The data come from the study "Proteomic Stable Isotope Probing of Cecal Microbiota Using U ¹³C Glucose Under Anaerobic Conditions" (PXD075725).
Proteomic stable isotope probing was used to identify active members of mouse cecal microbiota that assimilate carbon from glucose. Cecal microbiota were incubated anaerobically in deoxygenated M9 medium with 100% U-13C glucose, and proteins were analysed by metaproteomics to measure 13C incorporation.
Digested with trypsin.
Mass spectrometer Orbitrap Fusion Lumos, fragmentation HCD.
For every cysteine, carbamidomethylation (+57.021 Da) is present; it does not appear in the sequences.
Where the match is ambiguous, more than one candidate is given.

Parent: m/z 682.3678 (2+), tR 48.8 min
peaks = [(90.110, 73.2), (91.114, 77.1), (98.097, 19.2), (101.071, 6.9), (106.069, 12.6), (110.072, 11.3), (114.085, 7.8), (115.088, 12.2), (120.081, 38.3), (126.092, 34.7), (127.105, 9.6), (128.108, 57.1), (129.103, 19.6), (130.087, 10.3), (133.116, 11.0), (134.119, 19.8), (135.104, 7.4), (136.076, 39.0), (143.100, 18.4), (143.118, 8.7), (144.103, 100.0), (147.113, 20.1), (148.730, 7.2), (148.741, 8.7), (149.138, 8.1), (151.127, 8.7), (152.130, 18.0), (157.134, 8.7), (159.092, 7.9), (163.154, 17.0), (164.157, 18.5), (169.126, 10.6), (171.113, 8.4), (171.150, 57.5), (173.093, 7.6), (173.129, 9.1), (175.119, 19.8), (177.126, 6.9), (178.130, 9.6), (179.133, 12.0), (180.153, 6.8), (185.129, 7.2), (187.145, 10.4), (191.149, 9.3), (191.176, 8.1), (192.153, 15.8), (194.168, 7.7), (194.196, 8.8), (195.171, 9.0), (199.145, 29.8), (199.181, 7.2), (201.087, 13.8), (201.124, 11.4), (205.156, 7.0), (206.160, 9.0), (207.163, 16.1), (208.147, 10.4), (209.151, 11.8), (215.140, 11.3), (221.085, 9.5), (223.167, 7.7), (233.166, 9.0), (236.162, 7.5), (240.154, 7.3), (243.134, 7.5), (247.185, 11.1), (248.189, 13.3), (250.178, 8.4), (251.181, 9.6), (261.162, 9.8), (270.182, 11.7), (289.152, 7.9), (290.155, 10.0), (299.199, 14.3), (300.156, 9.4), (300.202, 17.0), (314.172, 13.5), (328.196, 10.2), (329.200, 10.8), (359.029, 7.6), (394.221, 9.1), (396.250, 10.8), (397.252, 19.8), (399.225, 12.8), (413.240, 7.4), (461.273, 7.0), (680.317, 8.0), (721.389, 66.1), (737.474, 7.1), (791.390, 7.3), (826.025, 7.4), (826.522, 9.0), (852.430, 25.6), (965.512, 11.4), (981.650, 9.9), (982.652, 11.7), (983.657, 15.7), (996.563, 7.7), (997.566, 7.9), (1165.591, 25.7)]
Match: VVAELMPYSGGLK (near certain, 99%)
Mods: none | Molecular formula: C62H102N14O18S | Precursor mass error: -0.5 ppm | Bonds covered: 7 of 12 | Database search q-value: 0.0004 | Measured neutral mass: 1362.721 Da
Ions assigned:
147.113: y1
461.273: y5
721.389: y7
852.430: y8
965.512: y9
1165.591: y11
199.145: b2
270.182: b3
399.225: b4
129.103: y1-H2O
130.087: y1-NH3
171.150: a2
300.156: int VAE
314.172: int AEL
413.240: int VAEL
136.076: imm(Y)